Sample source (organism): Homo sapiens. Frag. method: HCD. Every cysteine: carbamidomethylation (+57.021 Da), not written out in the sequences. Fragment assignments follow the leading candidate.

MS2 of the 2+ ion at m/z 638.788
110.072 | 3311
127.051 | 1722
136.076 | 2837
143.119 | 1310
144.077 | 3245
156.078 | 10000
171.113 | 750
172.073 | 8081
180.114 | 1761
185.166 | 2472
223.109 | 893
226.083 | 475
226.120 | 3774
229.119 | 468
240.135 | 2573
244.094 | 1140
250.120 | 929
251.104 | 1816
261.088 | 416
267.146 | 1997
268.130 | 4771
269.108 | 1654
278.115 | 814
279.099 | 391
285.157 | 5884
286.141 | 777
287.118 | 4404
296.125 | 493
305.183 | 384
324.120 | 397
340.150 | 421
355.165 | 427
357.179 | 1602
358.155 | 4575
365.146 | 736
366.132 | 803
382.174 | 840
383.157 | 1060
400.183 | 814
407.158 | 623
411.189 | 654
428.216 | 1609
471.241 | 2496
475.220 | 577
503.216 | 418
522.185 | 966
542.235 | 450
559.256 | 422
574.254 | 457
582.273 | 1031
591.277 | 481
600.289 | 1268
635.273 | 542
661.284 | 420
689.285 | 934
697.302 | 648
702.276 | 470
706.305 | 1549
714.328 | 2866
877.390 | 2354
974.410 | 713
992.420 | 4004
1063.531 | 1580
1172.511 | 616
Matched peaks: {"y1": 156.078, "b2": 172.073, "b3": 285.157, "b3-NH3": 268.130, "y3": 358.155, "y2": 287.118, "y8": 992.420, "Imm-H": 110.072, "a2": 144.077, "y6": 714.328, "Imm-Y": 136.076, "y4": 471.241, "y7": 877.390, "b3-H2O": 267.146, "int. DY-CO": 251.104, "y2-H2O": 269.108, "int. NELA": 428.216, "int. NEL": 357.179, "int. GL-CO": 143.119, "y5": 600.289, "int. NE": 244.094, "b4-NH3": 383.157, "y5-H2O": 582.273, "int. DYNE": 522.185, "int. YN-CO": 250.120, "b4-H2O": 382.174, "b4": 400.183, "int. YN": 278.115, "int. GLD": 286.141, "int. GL": 171.113, "y8-H2O": 974.410, "y6-NH3": 697.302, "int. YNE": 407.158, "int. NE-H2O": 226.083, "int. LD": 229.119, "int. DY": 279.099}
Top candidate: NGLDYNELAMH
Estimated probability: 99%
Molecular formula: C54H81N15O19S | From protein: TBC1 domain family member 25 (TBC1D25, Q3MII6) | Order taken from the database: N1-G2